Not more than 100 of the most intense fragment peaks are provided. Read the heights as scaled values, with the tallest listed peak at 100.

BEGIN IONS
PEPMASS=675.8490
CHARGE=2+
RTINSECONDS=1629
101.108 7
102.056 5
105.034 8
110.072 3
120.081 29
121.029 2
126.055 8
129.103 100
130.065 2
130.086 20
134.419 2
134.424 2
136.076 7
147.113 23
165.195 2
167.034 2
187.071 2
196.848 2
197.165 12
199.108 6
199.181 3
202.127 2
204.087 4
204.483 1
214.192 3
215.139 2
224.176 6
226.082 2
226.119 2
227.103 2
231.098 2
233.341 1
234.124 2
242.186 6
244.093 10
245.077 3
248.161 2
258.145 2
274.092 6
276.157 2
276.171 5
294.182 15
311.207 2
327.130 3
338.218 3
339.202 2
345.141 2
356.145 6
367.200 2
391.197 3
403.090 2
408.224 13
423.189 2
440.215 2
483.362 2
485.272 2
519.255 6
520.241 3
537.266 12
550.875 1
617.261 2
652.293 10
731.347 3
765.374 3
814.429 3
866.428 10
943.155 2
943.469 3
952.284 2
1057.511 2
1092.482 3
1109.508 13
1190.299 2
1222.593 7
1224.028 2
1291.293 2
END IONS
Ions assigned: 101.108 -> a(1), 102.056 -> imm E, 120.081 -> imm F, 129.103 -> y(1)-H2O, 130.086 -> y(1)-NH3, 147.113 -> y(1), 214.192 -> a(2), 215.139 -> internal TL, 224.176 -> b(2)-H2O, 226.082 -> internal NE-H2O, 231.098 -> internal ET, 242.186 -> b(2), 244.093 -> internal NE, 245.077 -> internal DE, 276.171 -> y(2)-H2O, 294.182 -> y(2), 327.130 -> internal NET-H2O, 338.218 -> b(3)-H2O, 339.202 -> b(3)-NH3, 345.141 -> internal NET, 391.197 -> y(3)-NH3, 408.224 -> y(3), 485.272 -> b(4), 519.255 -> y(4)-H2O, 520.241 -> y(4)-NH3, 537.266 -> y(4), 652.293 -> y(5), 765.374 -> y(6), 814.429 -> b(7), 866.428 -> y(7), 943.469 -> b(8), 1057.511 -> b(9), 1092.482 -> y(9)-NH3, 1109.508 -> y(9), 1222.593 -> y(10)
Shortlist:
1. KLNETLDENFK (prob. 0.99)
Calculated monoisotopic mass: 1349.6827 Da | Error: +0.6 ppm | Cleavages seen: 9 of 10 | Protein: BAR/IMD domain-containing adapter protein 2-like 1 (Baiap2l1, Q9DBJ3) | Protein positions: 84-94 | Precursor neutral mass: 1349.683 Da | Residues the ladder does not order: N3-E4

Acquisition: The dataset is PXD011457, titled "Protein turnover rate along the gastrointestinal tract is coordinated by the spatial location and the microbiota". The sample originates from Mus musculus. Protease used: trypsin. These are HCD spectra.